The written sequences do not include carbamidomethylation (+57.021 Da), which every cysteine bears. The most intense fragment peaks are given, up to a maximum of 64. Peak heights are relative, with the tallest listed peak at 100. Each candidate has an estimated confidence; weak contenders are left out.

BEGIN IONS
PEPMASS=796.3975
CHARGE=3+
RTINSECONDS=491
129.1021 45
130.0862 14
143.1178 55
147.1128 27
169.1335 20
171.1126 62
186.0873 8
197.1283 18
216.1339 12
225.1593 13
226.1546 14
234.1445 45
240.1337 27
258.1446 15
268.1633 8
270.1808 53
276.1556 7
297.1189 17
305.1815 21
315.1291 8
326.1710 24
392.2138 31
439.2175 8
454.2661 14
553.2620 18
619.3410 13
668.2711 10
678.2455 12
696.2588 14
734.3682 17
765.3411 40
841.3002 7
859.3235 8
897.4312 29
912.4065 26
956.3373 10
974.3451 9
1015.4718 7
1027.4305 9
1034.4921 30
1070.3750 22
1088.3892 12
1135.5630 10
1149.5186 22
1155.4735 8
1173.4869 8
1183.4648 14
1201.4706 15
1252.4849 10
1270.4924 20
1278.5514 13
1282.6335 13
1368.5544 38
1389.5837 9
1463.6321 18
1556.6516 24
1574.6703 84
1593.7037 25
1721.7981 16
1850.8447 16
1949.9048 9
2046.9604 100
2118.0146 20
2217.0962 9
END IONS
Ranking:
- AVVAPVEKPKPEDDFPDNYEK - confident, 99%
Formula: C108H163N25O36
Intensity explained: 52%
Observed mass: 2386.171 Da
Fragment annotation: y1 = 147.1128; y2 = 276.1556; y3 = 439.2175; y4 = 553.2620; y6 = 765.3411; y7 = 912.4065; y8 = 1027.4305; y11 = 1368.5544; y13 = 1593.7037; y14 = 1721.7981; y15 = 1850.8447; y16 = 1949.9048; y17 = 2046.9604; y18 = 2118.0146; b2 = 171.1126; b3 = 270.1808; y1-H2O = 129.1021; y1-NH3 = 130.0862; y2-H2O = 258.1446; y17-NH3^2 = 1015.4718; a2 = 143.1178; internal-PV-CO = 169.1335; internal-PV = 197.1283; internal-KP = 226.1546; internal-VAP = 268.1633; internal-PVE = 326.1710; internal-PVEK = 454.2661

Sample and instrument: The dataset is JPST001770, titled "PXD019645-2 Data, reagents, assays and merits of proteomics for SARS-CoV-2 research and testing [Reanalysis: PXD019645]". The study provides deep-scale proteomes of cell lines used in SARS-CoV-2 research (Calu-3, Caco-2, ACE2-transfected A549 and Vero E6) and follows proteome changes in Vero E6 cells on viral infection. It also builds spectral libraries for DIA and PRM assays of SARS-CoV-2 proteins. Digestion of the proteins employed trypsin. MS used: Orbitrap Fusion Lumos.